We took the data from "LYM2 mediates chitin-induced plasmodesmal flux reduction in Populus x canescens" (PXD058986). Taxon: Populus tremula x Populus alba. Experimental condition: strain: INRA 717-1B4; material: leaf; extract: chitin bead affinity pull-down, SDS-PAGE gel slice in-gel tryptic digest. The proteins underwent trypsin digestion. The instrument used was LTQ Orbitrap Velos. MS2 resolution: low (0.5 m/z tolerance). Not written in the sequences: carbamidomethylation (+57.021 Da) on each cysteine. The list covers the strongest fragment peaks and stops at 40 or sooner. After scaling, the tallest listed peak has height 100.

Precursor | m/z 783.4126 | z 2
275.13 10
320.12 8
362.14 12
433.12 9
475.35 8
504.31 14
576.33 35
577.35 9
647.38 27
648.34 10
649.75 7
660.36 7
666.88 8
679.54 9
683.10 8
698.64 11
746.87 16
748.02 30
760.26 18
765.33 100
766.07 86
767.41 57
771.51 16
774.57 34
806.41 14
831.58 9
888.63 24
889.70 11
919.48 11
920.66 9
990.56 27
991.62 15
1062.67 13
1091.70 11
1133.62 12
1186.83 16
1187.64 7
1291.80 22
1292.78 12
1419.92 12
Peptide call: [+27.9949]-GSFIASSGALATLSGAK - good; alternatively GS[+27.9949]FIASSGALATLSGAK - speculative
Localization is not certain.
Elemental formula: C68H112N18O24
Neutral mass: 1564.811 Da
Stretches of unproven order: G1-F3, G15-A16
Peak annotations, assuming the first: 275.13 [y3+], 362.14 [y4+], 475.35 [y5+], 576.33 [y6+], 647.38 [y7+], 760.26 [y8+], 831.58 [y9+], 888.63 [y10+], 1062.67 [y12+], 1133.62 [y13+], 320.12 [b3+], 433.12 [b4+], 504.31 [b5+], 806.41 [b9+], 919.48 [b10+], 990.56 [b11+], 1091.70 [b12+], 1291.80 [b14+], 1419.92 [b16+], 660.36 [b7-H2O+], 774.57 [parent-H2O++], 577.35 [y6+ isotope], 648.34 [y7+ isotope], 889.70 [y10+ isotope], 991.62 [b11+ isotope], 1292.78 [b14+ isotope]